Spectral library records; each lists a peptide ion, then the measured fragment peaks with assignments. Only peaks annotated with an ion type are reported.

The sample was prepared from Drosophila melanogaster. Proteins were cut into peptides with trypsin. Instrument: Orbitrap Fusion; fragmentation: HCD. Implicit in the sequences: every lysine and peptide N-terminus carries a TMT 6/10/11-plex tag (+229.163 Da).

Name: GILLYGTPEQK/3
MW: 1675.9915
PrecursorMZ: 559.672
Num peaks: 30
136.08 38 immonium Y
199.11 18 internal TP
221.09 4 internal YG
227.10 15 internal PE
230.17 24 intact tag
287.19 6 b1
355.16 4 internal PEQ
356.71 4 y4-H2O^2
357.21 3 y4-NH3^2
365.72 28 y4^2
372.28 11 a2
376.28 34 y1
400.28 31 b2
435.75 4 y6-H2O^2
485.36 8 a3
486.32 4 y2-H2O
487.31 14 y2-NH3
504.33 57 y2
513.36 79 b3
598.45 10 a4
615.37 12 y3-H2O
626.44 100 b4
633.38 45 y3
730.43 60 y4
761.51 6 a5
789.51 26 b5
846.53 35 b6
919.58 9 a7
929.57 4 b7-H2O
947.58 9 b7
How sure: secure, 99%

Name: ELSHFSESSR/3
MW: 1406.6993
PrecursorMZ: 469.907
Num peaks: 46
120.08 33 immonium F
158.09 10 y1-NH3
175.07 2 internal SS
175.12 16 y1
189.09 3 internal SE-CO
197.10 3 internal SH-CO
199.07 2 internal SE-H2O
207.11 3 internal FS-CO
217.08 7 internal SE
217.10 2 internal FS-H2O
225.10 2 internal SH
230.17 19 intact tag
235.11 3 internal FS
245.12 8 y2-NH3
257.14 3 internal HF-CO
262.15 3 y2
285.13 3 internal HF
286.10 3 internal SES-H2O
304.11 3 internal SES
331.17 2 y3-H2O
331.22 9 a1
332.16 10 y3-NH3
339.69 5 b4-H2O^2
348.70 10 b4^2
349.18 19 y3
359.21 40 b1
425.20 2 y7^2
444.30 11 a2
456.74 2 b6-H2O^2
460.22 4 y4-H2O
465.75 2 b6^2
472.30 47 b2
478.23 13 y4
531.33 20 a3
541.32 33 b3-H2O
547.25 6 y5-H2O
548.23 3 y5-NH3
559.33 100 b3
565.26 68 y5
668.39 10 a4
678.38 4 b4-H2O
694.32 8 y6-H2O
696.39 11 b4
712.33 48 y6
849.39 3 y7
936.42 2 y8
How sure: secure, 99%

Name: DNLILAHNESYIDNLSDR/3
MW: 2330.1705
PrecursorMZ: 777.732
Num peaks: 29
136.08 7 immonium Y
175.12 43 y1
181.11 6 internal AH-CO
209.10 9 internal AH
230.17 44 intact tag
252.11 14 internal HN
345.20 10 b1
459.24 30 b2
544.33 29 a3
560.82 9 b8^2
572.32 98 b3
587.28 8 y5-NH3
604.30 52 y5
625.34 7 b9^2
625.84 7 b9^2 13C
657.41 15 a4
685.41 100 b4
719.33 16 y6
798.49 71 b5
832.42 15 y7
869.53 64 b6
995.48 14 y8
1082.51 24 y9
1193.54 6 y10-H2O
1211.55 12 y10
1212.55 15 y10 13C
1308.58 7 y11-NH3
1325.59 21 y11
1326.60 25 y11 13C
How sure: secure, 99%